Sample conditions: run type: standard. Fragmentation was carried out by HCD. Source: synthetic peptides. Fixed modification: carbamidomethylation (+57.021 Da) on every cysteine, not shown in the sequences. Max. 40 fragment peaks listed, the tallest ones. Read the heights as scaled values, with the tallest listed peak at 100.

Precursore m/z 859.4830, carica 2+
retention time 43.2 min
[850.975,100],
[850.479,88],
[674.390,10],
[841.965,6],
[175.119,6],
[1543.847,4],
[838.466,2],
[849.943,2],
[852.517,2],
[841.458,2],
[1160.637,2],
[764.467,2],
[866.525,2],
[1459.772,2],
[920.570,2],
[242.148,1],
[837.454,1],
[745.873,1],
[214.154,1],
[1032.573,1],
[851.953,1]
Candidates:
- QLEAVQERYLSLLR [90%]
Mods: none
Chemical formula: C76H128N22O23
Theoretical neutral mass: 1716.9523 Da
Precursor mass error: -0.5 ppm
Matched intensity: 91%
Bond coverage: 5 of 13
Measured neutral mass: 1716.951 Da
Order taken from the database: Q1-L2, A4-E7, Y9-L13
Peak annotations:
m/z 175.12: y1
m/z 214.15: a2
m/z 242.15: b2
m/z 674.39: y11(2+)
m/z 764.47: y6
m/z 850.48: p-H2O(2+)
m/z 850.98: p-NH3(2+)
m/z 920.57: y7
m/z 1160.64: y9-NH3
m/z 1543.85: b13